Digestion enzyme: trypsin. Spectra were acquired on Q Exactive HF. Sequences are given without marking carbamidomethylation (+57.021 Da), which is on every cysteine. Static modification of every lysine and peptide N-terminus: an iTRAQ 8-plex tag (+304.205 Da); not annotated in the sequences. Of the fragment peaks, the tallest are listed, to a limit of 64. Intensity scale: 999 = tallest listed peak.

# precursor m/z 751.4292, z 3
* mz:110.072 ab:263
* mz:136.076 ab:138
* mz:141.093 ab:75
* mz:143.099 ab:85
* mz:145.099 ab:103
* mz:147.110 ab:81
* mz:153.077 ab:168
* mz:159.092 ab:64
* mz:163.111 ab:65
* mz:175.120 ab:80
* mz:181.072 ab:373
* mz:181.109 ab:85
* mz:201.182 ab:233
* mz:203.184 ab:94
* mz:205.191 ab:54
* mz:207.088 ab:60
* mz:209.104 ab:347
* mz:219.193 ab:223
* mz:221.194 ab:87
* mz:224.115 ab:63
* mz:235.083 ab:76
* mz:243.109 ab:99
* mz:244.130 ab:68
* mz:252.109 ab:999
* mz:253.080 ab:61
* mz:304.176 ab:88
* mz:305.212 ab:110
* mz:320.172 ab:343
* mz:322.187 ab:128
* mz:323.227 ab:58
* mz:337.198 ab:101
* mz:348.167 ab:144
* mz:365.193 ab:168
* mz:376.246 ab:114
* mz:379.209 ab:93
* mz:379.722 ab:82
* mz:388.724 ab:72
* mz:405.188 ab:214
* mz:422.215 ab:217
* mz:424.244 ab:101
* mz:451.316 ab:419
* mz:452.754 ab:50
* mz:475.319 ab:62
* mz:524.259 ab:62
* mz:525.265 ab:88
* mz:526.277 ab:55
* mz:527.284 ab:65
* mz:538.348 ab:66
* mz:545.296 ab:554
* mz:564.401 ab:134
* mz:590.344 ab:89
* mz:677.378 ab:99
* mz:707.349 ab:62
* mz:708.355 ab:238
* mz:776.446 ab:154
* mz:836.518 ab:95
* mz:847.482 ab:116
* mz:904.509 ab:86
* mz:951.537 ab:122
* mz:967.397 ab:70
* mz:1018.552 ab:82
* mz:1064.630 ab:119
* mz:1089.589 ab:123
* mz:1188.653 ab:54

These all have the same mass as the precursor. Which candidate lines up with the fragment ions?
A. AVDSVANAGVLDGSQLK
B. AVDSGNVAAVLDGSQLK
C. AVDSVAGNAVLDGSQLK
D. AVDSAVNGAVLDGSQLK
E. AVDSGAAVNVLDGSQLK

The answer is C. Matched fragment ions of the b and y series: 13 for A, 12 for B, 15 for C, 13 for D and 11 for E.

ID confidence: 99%
Ions assigned:
* 243.109 = internal AGN
* 305.212 = whole tag
* 376.246 = b1
* 451.316 = y1
* 475.319 = b2
* 564.401 = y2
* 590.344 = b3
* 677.378 = b4
* 776.446 = b5
* 836.518 = y5
* 847.482 = b6
* 904.509 = b7
* 951.537 = y6
* 1018.552 = b8
* 1064.630 = y7
* 1089.589 = b9
* 1188.653 = b10